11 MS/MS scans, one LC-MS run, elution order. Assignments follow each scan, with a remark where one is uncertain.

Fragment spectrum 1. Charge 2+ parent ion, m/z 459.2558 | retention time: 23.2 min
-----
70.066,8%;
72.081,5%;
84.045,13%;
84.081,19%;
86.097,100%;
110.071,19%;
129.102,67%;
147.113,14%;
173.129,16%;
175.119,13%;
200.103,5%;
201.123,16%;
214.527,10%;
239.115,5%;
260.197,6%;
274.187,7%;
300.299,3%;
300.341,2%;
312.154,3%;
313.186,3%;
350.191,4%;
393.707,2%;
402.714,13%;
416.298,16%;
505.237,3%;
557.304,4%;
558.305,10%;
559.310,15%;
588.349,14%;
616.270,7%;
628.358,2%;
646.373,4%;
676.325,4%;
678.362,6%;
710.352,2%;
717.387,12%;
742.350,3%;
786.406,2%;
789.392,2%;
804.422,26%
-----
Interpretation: ISEGDLRK, 85%
Error: -0.8 ppm
Backbone bonds with an ion: 5 of 7
Species: Mus musculus
Neutral mass: 916.497 Da
Peak labels: 84.045 is imm. E-H2O; 84.081 is imm. K-NH3; 86.097 is imm. L/I; 129.102 is y1-H2O; 147.113 is y1; 173.129 is a2; 201.123 is b2; 312.154 is b3-H2O; 350.191 is y6-H2O++; 393.707 is y7-H2O++; 402.714 is y7++; 416.298 is y3; 588.349 is y5; 717.387 is y6; 786.406 is y7-H2O; 804.422 is y7

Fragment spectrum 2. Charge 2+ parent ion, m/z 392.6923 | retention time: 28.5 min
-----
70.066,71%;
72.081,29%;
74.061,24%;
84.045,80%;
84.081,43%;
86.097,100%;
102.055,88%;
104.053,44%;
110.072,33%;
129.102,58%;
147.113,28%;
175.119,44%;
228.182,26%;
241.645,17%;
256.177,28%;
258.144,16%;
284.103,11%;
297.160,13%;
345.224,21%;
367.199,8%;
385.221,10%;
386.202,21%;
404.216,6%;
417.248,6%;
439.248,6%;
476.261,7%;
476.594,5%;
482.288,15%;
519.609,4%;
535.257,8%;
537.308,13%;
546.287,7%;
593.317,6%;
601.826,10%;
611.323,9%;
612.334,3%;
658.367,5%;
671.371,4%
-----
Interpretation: TPAAHGCK, 30%; TFMEAGK at M+1, 25%
The evidence is split between these peptides.
Neutral mass: 783.370 Da
Peak labels (best match): 70.066 is imm. P; 74.061 is a1; 84.081 is imm. K-NH3; 110.072 is imm. H; 129.102 is y1-H2O; 147.113 is y1; 535.257 is b6

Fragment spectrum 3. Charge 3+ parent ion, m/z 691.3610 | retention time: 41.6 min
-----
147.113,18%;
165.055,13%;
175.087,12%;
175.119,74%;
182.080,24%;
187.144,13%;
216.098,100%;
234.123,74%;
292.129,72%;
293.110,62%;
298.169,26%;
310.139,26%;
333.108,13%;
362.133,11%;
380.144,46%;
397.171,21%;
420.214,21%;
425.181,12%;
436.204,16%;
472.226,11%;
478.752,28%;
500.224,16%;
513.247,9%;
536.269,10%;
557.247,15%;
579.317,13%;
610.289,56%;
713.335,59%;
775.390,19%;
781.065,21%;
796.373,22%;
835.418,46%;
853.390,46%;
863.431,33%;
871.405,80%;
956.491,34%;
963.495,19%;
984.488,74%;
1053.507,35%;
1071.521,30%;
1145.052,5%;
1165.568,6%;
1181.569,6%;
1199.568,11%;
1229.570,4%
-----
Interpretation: no peptide assigned
Neutral mass: 2071.061 Da
Some peaks fit a peptide that may have been co-isolated: AYQHGGVTGLSQY, 2+, precursor 690.83. Ions: 182.080 is y1; 310.139 is y2; 397.171 is y3; 500.224 is b4; 557.247 is b5; 713.335 is b7; 871.405 is b9; 984.488 is b10; 1071.521 is b11

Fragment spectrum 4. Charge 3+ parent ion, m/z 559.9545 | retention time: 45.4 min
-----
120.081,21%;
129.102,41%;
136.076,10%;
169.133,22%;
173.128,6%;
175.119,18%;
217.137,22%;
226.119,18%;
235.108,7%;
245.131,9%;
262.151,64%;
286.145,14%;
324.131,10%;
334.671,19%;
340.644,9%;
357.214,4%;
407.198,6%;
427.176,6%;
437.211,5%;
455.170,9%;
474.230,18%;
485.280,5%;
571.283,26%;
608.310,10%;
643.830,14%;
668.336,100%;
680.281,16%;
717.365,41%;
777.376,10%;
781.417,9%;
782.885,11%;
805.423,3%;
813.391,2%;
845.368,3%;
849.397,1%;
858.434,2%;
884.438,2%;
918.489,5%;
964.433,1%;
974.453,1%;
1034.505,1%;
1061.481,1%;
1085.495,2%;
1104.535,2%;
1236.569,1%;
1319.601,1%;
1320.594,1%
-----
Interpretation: IMFALSNAAGREQNR, 90%
Error: -0.0 ppm
Backbone bonds with an ion: 5 of 14
Species: Mus musculus
Neutral mass: 1676.842 Da
Peak labels: 120.081 is imm. F; 175.119 is y1; 217.137 is a2; 245.131 is b2; 407.198 is y7-NH3++; 608.310 is y11++; 643.830 is y12++; 717.365 is y13++; 782.885 is y14++; 813.391 is y7-NH3; 884.438 is y8-NH3
Likely interfering peptide: LKDFGSEPQMADHLPPPDSR, 4+, precursor 560.02. Ions: 262.151 is y2; 357.214 is b3; 474.230 is y4; 571.283 is y5; 668.336 is y6; 777.376 is b7; 781.417 is y7; 1104.535 is y10

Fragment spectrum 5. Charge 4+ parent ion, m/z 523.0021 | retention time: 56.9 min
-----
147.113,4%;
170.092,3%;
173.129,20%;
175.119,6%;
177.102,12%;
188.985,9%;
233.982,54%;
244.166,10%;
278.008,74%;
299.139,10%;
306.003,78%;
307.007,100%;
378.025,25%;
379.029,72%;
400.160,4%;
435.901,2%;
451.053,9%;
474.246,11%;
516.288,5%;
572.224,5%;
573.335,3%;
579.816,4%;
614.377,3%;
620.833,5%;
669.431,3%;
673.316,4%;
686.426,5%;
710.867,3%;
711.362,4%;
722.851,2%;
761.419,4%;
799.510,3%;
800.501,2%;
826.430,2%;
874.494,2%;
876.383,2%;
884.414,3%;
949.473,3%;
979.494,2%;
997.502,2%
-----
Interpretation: (pyro)-QRAEESDQTVDIASCKTPK, 40%
Neutral mass: 2087.979 Da
Peak labels: 147.113 is y1; 170.092 is b3++; 244.166 is y2; 400.160 is b7++

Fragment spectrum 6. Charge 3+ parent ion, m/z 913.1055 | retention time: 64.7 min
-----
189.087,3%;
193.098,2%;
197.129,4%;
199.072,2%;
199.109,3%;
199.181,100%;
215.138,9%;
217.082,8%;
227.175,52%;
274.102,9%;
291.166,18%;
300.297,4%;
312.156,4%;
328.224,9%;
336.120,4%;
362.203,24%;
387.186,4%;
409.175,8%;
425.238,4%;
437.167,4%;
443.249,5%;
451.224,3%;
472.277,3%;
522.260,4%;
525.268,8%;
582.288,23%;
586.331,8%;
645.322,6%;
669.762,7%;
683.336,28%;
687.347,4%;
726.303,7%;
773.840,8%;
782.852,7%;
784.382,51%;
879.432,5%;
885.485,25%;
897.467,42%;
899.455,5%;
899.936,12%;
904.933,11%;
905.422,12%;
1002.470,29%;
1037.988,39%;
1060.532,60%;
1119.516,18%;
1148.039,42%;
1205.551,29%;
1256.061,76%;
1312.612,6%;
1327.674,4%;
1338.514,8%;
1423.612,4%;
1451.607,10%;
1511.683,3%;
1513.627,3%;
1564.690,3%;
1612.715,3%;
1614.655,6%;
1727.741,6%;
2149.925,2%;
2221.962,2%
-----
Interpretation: none found
Neutral mass: 2736.295 Da

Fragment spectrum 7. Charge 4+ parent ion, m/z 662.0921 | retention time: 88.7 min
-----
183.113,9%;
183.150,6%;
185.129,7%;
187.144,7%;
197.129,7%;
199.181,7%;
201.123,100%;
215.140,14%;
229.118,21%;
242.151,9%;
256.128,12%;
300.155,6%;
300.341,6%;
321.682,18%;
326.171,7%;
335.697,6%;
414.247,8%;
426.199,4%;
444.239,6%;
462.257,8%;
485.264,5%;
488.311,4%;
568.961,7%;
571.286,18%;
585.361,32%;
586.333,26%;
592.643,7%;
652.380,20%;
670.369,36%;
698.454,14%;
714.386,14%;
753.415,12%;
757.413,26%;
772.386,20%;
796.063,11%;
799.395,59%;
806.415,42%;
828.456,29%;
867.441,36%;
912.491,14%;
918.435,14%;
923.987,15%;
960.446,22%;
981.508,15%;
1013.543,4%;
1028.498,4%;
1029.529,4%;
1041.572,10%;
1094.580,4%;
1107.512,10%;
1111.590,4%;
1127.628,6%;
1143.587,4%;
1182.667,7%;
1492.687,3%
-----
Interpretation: no peptide assigned
Neutral mass: 2644.339 Da

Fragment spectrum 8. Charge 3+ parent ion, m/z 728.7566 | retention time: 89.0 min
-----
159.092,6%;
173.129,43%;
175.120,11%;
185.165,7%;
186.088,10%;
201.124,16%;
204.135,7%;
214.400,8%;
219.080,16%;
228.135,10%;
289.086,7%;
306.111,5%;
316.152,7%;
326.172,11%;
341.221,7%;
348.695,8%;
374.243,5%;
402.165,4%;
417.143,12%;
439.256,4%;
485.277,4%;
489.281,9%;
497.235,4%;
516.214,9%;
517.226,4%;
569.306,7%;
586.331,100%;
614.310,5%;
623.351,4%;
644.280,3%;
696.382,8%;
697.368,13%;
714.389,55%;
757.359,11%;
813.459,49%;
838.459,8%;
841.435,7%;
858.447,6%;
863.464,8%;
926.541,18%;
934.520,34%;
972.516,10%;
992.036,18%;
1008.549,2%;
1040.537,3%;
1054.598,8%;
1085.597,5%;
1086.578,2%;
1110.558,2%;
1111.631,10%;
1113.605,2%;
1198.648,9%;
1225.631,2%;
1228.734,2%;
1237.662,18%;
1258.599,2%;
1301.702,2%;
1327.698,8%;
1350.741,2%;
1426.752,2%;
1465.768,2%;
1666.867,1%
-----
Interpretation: no confident match
Neutral mass: 2183.248 Da

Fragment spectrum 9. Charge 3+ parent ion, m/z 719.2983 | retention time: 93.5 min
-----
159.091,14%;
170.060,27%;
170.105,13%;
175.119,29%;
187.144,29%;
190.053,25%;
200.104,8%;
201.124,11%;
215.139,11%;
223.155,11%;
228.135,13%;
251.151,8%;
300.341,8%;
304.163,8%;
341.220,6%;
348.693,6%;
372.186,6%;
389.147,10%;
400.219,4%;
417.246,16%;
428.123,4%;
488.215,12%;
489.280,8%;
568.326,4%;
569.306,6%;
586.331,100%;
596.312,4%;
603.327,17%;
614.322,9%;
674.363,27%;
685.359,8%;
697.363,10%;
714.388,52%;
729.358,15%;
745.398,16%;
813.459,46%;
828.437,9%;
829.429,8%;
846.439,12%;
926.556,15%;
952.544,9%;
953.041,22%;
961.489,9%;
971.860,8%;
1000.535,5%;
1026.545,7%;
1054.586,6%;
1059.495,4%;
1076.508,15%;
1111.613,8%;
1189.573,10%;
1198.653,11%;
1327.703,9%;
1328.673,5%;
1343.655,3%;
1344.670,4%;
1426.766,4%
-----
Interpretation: unidentified
Neutral mass: 2154.873 Da

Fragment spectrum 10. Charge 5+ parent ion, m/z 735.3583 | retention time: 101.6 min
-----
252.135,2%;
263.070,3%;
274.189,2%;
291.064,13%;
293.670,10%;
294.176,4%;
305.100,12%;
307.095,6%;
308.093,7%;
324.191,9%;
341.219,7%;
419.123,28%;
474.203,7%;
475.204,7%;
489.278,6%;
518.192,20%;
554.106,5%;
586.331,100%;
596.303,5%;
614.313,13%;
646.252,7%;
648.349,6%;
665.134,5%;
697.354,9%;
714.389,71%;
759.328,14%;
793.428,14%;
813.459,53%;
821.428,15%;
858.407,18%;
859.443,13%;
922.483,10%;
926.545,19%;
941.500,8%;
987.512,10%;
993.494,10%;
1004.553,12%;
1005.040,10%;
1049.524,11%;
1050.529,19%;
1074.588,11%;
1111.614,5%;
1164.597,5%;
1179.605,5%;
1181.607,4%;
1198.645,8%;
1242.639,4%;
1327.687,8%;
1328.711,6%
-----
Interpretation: no confident match
Neutral mass: 3671.755 Da

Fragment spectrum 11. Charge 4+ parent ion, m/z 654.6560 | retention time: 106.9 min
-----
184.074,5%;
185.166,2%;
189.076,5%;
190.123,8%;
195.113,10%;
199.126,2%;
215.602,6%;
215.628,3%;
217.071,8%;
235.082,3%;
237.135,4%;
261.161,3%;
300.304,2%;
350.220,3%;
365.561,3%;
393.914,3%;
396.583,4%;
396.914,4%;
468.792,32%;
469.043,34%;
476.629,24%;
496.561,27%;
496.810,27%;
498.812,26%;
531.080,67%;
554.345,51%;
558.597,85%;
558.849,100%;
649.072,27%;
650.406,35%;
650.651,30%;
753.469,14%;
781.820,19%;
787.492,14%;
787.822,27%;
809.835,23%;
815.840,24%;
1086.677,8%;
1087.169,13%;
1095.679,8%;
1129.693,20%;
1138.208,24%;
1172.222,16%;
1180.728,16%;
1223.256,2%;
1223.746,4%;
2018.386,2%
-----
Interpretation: no reliable match
Neutral mass: 2614.595 Da

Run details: Origin (species): Mus musculus. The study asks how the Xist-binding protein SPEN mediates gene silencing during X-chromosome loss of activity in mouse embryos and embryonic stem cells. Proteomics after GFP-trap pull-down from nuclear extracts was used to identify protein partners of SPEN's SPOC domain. Sample details: material: nuclear extract; extract: GFP-trap immunoprecipitate. Digested with trypsin. Run on Q Exactive HF-X, fragmented with HCD.